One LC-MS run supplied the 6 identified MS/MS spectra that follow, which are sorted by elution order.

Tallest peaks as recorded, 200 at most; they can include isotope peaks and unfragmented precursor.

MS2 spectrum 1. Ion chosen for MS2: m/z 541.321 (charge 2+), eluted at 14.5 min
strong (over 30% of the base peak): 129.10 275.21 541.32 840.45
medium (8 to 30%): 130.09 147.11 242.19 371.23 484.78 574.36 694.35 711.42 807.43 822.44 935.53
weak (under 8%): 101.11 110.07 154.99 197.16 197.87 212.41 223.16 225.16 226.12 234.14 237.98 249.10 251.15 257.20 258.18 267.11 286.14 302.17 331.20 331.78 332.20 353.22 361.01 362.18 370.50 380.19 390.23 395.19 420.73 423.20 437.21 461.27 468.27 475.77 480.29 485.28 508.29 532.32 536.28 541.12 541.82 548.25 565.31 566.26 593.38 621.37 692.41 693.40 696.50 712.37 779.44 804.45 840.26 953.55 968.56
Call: LKEHIADKK, 99%
Modifications: none | Calculated mass: 1080.6291 Da | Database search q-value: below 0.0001 | Species: Mus musculus
Identified fragments: y1 at 147.11; y2 at 275.21; y3 at 390.23; y4 at 461.27; y5 at 574.36; y6 at 711.42; y7 at 840.45; y7++ at 420.73; y8 at 968.56; y8++ at 484.78; b2 at 242.19; b3 at 371.23; b4 at 508.29; b5 at 621.37; b6 at 692.41; b7 at 807.43; b8 at 935.53; b8++ at 468.27; y1-H2O at 129.10; y1-NH3 at 130.09; y2-H2O at 257.20; y2-NH3 at 258.18; y6-H2O at 693.40; y7-H2O at 822.44; y8-H2O++ at 475.77; b2-NH3 at 225.16; b3-H2O at 353.22; a4 at 480.29; a5 at 593.38; a7 at 779.44; precursor-H2O++ at 532.32; precursor++ at 541.32; internal-HI at 251.15; internal-EH at 267.11; internal-EHI-H2O at 362.18; internal-EHI at 380.19; internal-HIAD at 437.21; K immonium at 101.11; H immonium at 110.07; y8++ 13C at 485.28; precursor++ 13C at 541.82

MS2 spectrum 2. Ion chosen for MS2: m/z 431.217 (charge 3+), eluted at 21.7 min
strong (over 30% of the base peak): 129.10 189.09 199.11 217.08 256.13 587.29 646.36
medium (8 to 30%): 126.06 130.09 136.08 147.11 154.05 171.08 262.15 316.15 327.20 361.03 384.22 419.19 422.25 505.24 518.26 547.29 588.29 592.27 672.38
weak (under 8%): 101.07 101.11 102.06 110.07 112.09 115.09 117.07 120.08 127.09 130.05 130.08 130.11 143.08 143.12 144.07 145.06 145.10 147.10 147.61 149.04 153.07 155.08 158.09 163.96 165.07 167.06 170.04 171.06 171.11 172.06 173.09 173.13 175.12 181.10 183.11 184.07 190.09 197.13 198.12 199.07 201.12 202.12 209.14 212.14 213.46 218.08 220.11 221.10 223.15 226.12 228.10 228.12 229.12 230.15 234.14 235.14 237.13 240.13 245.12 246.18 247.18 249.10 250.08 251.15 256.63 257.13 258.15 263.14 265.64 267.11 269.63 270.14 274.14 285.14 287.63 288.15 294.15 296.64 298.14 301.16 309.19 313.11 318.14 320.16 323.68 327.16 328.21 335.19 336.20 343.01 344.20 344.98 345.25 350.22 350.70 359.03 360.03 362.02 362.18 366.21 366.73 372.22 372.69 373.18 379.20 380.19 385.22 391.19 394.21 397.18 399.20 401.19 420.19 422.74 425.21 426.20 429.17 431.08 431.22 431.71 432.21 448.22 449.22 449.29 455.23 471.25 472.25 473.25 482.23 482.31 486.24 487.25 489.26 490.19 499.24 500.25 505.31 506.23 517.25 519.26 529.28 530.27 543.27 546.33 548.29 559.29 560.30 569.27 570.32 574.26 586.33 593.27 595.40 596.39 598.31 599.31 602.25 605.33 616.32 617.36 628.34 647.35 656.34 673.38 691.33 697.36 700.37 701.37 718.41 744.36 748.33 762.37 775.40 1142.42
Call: RSGATGGLSGGESR, 90%
Modifications: none | Calculated mass: 1290.6276 Da | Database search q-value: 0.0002 | Species: Mus musculus
Identified fragments: y1 at 175.12; y2 at 262.15; y3 at 391.19; y4 at 448.22; y5 at 505.24; y6 at 592.27; y6++ at 296.64; y8 at 762.37; b3 at 301.16; b5 at 473.25; b6 at 530.27; b6++ at 265.64; b7 at 587.29; b7++ at 294.15; b8 at 700.37; b9++ at 394.21; y1-NH3 at 158.09; y2-NH3 at 245.12; y3-H2O at 373.18; y6-H2O at 574.26; y6-H2O++ at 287.63; y8-H2O at 744.36; y8-H2O++ at 372.69; b5-H2O at 455.23; b5-H2O++ at 228.12; b7-H2O at 569.27; b7-H2O++ at 285.14; a7 at 559.29; a8 at 672.38; precursor-H2O+++ at 425.21; E immonium at 102.06; R-NH3 immonium at 112.09; y4 13C at 449.22; a7 13C at 560.30; b7 13C at 588.29; y6 13C at 593.27; a8 13C at 673.38; b8 13C at 701.37
Probable second peptide in the scan: EHLHVVK, 2+, precursor 431.25. Ions: y1 at 147.11; y2 at 246.18; b2 at 267.11; y3 at 345.25; b3 at 380.19; y4 at 482.31; b4 at 517.25; y5 at 595.40; b5 at 616.32

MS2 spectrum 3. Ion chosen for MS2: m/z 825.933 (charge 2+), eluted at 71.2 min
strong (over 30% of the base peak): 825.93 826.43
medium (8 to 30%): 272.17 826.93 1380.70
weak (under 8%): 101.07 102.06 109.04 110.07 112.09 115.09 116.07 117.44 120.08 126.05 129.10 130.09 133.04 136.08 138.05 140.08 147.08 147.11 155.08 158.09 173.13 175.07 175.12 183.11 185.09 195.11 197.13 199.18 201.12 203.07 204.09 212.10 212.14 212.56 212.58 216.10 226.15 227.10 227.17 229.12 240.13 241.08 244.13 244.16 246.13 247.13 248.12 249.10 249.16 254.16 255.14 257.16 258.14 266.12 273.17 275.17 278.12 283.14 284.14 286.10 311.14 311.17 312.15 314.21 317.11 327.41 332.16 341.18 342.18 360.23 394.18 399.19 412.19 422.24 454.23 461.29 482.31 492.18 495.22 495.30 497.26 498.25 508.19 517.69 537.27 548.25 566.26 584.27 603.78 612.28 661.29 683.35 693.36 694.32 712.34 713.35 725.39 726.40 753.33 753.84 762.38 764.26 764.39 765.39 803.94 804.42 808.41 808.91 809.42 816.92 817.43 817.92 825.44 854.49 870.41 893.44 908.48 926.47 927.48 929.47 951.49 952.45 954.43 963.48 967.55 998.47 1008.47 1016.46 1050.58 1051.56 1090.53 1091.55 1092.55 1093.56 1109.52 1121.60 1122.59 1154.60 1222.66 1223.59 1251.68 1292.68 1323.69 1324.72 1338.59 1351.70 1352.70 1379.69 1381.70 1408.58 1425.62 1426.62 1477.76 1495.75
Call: YFTTAVSRPGLGEPR, 90%
Modifications: none | Calculated mass: 1649.8526 Da | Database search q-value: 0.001
Identified fragments: y1 at 175.12; y2 at 272.17; y7 at 725.39; b2 at 311.14; b3 at 412.19; b5 at 584.27; b8 at 926.47; b13 at 1379.69; y1-NH3 at 158.09; y2-H2O at 254.16; y2-NH3 at 255.14; y11-NH3 at 1121.60; y12-NH3 at 1222.66; y13-NH3 at 1323.69; b3-H2O at 394.18; b4-H2O at 495.22; b5-H2O at 566.26; a2 at 283.14; a13 at 1351.70; precursor-H2O++ at 816.92; precursor-NH3++ at 817.43; precursor++ at 825.93; internal-AVS-H2O at 240.13; internal-AVS at 258.14; internal-PGLGE at 454.23; E immonium at 102.06; R-NH3 immonium at 112.09; F immonium at 120.08; Y immonium at 136.08; y2 13C at 273.17; a2 13C at 284.14; y7 13C at 726.40; precursor-NH3++ 13C at 817.92; b8 13C at 927.48; a13 13C at 1352.70; b13 13C at 1380.70; b13 13C2 at 1381.70

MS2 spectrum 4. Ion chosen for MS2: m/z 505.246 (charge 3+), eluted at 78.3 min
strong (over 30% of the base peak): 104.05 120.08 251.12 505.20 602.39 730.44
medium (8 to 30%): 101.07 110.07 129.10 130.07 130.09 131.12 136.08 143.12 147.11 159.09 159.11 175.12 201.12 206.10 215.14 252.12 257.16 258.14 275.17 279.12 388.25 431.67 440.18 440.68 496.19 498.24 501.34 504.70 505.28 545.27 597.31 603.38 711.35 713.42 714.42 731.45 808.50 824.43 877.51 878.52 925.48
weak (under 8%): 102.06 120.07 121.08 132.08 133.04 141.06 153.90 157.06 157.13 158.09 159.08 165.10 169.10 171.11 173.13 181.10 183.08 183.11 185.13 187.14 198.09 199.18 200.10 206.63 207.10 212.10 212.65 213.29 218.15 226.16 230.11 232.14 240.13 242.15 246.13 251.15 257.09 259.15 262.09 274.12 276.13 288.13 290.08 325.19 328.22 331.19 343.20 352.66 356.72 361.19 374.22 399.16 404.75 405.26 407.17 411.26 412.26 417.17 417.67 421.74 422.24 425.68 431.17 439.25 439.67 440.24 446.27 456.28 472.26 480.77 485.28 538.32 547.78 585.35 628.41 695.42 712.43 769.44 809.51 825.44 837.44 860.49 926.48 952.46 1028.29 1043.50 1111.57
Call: IC[Carbamidomethyl]EWTINVHEGR, 90%
Modifications: carbamidomethylation on C2 | Calculated mass: 1512.7143 Da | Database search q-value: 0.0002 | Species: Mus musculus
Identified fragments: y1 at 175.12; y2 at 232.14; y3 at 361.19; y3++ at 181.10; y4 at 498.24; y5 at 597.31; y6 at 711.35; y7 at 824.43; y8 at 925.48; y9 at 1111.57; b2 at 274.12; y1-NH3 at 158.09; y9-NH3++ at 547.78; a2 at 246.13; E immonium at 102.06; H immonium at 110.07; C(cam) immonium at 133.04; W immonium at 159.09; y7 13C at 825.44; y8 13C at 926.48
Probable second peptide in the scan: MFQTLIQK, 2+, precursor 504.78. Ions: y1 at 147.11; y2 at 275.17; b2 at 279.12; y3 at 388.25; b3 at 407.17; y4 at 501.34; y5 at 602.39; y6 at 730.44; y7 at 877.51

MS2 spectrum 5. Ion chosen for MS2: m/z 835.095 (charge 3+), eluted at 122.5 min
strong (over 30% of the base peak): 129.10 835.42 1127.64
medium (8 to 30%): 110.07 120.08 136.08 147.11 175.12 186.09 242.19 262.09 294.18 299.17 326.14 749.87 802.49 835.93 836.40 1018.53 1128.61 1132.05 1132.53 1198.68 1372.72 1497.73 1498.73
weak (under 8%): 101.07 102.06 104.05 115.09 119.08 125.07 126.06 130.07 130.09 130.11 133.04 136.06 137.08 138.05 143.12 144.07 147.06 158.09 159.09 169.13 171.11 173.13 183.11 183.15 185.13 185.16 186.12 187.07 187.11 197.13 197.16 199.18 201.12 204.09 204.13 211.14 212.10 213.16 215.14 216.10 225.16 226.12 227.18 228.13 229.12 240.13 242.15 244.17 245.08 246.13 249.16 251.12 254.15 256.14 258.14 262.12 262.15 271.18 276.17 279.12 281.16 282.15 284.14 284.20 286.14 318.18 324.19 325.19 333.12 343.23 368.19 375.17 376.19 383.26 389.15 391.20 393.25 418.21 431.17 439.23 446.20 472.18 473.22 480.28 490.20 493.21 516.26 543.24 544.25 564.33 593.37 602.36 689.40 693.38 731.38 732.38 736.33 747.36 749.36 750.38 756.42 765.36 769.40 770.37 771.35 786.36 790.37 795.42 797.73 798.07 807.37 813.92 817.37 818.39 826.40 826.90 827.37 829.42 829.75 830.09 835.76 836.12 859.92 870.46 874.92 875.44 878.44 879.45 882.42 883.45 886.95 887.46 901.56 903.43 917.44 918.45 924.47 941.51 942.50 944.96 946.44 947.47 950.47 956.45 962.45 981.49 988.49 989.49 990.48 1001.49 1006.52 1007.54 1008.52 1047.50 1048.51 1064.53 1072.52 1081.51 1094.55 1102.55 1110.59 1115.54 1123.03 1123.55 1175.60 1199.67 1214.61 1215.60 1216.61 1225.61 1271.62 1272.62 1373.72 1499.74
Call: LKTC[Carbamidomethyl]IDFKPWSGEANYISVFK, 99%
Modifications: carbamidomethylation on C4 | Calculated mass: 2502.2617 Da | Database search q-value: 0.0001 | Species: Mus musculus
Identified fragments: y1 at 147.11; y2 at 294.18; y3 at 393.25; y3++ at 197.13; y4 at 480.28; y5 at 593.37; y7 at 870.46; y8 at 941.51; y11 at 1214.61; y13 at 1497.73; y13++ at 749.36; y15++ at 886.95; b2 at 242.19; b3 at 343.23; b6 at 731.38; b7 at 878.44; y1-H2O at 129.10; y1-NH3 at 130.09; y2-H2O at 276.17; y19-NH3++ at 1123.03; b2-NH3 at 225.16; b18-NH3++ at 1047.50; precursor-NH3+++ at 829.42; internal-TC[Carbamidomethyl]I at 375.17; internal-C[Carbamidomethyl]ID at 389.15; internal-DFK at 391.20; internal-TC[Carbamidomethyl]ID at 490.20; E immonium at 102.06; F immonium at 120.08; C(cam) immonium at 133.04; Y immonium at 136.08; W immonium at 159.09; y1-H2O 13C at 130.11; Y immonium 13C at 137.08; b7 13C at 879.45; y15++ 13C at 887.46; y8 13C at 942.50; y13 13C at 1498.73; y13 13C2 at 1499.74

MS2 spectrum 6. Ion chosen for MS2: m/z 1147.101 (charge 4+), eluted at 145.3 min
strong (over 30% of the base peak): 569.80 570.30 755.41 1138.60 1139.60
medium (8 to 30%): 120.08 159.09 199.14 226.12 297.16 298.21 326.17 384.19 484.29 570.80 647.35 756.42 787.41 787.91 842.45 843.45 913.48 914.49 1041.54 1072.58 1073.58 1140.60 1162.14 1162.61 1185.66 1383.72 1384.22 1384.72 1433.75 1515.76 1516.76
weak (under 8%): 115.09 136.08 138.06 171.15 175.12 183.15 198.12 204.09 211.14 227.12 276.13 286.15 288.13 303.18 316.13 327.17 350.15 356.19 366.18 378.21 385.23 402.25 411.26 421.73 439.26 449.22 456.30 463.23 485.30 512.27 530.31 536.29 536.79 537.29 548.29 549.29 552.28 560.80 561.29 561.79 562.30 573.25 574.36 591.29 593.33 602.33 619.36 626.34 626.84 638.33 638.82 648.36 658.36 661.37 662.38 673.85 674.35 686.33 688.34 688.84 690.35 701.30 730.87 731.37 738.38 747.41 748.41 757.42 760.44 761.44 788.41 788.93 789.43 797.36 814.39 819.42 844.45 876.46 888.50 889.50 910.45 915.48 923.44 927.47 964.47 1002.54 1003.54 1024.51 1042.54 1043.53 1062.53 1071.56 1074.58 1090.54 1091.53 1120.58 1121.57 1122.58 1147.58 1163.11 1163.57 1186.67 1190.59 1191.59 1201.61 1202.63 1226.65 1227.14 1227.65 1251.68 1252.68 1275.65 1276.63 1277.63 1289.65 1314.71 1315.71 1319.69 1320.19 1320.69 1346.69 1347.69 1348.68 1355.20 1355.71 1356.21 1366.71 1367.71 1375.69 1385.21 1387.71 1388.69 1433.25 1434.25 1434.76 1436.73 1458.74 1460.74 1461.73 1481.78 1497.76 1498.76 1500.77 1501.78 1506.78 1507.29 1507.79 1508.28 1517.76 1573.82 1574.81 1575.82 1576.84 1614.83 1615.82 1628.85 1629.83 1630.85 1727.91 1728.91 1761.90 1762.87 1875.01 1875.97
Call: VVVWYLQNC[Carbamidomethyl]LANLFVGAWEPRPEGPLPLDIPQASPQQVQR, 99%
Modifications: carbamidomethylation on C9 | Calculated mass: 4584.3740 Da | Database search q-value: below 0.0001 | Species: Mus musculus
Identified fragments: y1 at 175.12; y2 at 303.18; y3 at 402.25; y4 at 530.31; y5 at 658.36; y6 at 755.41; y6++ at 378.21; y7 at 842.45; y7++ at 421.73; y8 at 913.48; y9 at 1041.54; y10 at 1138.60; y10++ at 569.80; y11 at 1251.68; y11++ at 626.34; y12 at 1366.71; y14 at 1576.84; y21++ at 1162.14; y22++ at 1226.65; y23++ at 1319.69; y24++ at 1355.20; y25++ at 1383.72; y26++ at 1433.25; y27++ at 1506.78; b2 at 199.14; b3 at 298.21; b4 at 484.29; b5 at 647.35; b6 at 760.44; b7 at 888.50; b8 at 1002.54; b10 at 1275.65; b11 at 1346.69; b12 at 1460.74; b13 at 1573.82; y2-NH3 at 286.15; y6-NH3 at 738.38; y9-NH3 at 1024.51; y9-H2O++ at 512.27; y10-H2O at 1120.58; y10-NH3 at 1121.57; y10-H2O++ at 560.80; y10-NH3++ at 561.29; a2 at 171.15; a4 at 456.30; a5 at 619.36; internal-PL-CO at 183.15; internal-PQ-CO at 198.12; internal-PL at 211.14; internal-PQ at 226.12; internal-WE-CO at 288.13; internal-PQA at 297.16; internal-WE at 316.13; internal-PLD at 326.17; internal-WY at 350.15; internal-LQN at 356.19; internal-PQAS at 384.19; internal-LPLD at 439.26; internal-VWY at 449.22; internal-WYL at 463.23; internal-VVWY at 548.29; internal-VWYL at 562.30; internal-WYLQ at 591.29; F immonium at 120.08; Y immonium at 136.08; W immonium at 159.09; internal-PQ 13C at 227.12; internal-PLD 13C at 327.17; b4 13C at 485.30; internal-VVWY 13C at 549.29; y10-NH3++ 13C at 561.79; y10++ 13C at 570.30; y10++ 13C2 at 570.80; y11++ 13C at 626.84; b5 13C at 648.36; y6 13C at 756.42; y6 13C2 at 757.42; b6 13C at 761.44; y7 13C at 843.45; y7 13C2 at 844.45; b7 13C at 889.50; y8 13C at 914.49; b8 13C at 1003.54; y9 13C at 1042.54; y10-NH3 13C at 1122.58; y10 13C at 1139.60; y10 13C2 at 1140.60; y22++ 13C at 1227.14; y22++ 13C2 at 1227.65; y11 13C at 1252.68; y23++ 13C at 1320.19; y23++ 13C2 at 1320.69; b11 13C at 1347.69; y24++ 13C at 1355.71; y24++ 13C2 at 1356.21; y12 13C at 1367.71; y25++ 13C at 1384.22; y25++ 13C2 at 1384.72; y25++ 13C3 at 1385.21; y26++ 13C at 1433.75; y26++ 13C2 at 1434.25; y26++ 13C3 at 1434.76; y27++ 13C at 1507.29; y27++ 13C2 at 1507.79; y27++ 13C3 at 1508.28; b13 13C at 1574.81; b13 13C2 at 1575.82

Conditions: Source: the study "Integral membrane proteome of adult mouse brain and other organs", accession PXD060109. Sample species: Mus musculus. Conditions of this sample: genotype: wild type; material: intestine; extract: integral membrane fraction (carbonate-extracted); time: adult. Protease for the digest: trypsin.